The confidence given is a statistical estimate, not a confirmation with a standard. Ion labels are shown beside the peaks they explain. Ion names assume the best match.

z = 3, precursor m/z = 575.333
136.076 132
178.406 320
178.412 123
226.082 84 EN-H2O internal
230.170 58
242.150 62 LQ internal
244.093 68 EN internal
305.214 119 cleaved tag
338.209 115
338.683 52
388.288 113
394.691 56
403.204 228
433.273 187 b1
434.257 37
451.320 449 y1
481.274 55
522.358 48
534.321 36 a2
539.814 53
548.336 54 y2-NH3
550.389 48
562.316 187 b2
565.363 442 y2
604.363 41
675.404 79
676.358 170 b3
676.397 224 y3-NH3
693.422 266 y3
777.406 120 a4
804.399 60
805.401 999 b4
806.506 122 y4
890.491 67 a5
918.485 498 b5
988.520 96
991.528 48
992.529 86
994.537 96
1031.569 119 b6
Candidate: (+304.21)-QENELLQNK(+304.21), high, 99%
Modifications: a TMTpro tag on the N-terminus and a TMTpro tag on K9 | Elemental formula: C62[13C]14H128N16[15N]4O24 | Intensity explained: 69% | Bond coverage: 8 of 8 | Observed mass: 1722.977 Da | Stretches of unproven order: none

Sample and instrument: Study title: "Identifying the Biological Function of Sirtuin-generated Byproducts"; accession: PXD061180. The origin of the sample is Homo sapiens. Protease: trypsin. Acquisition details: instrument Orbitrap Fusion Lumos, fragmentation HCD.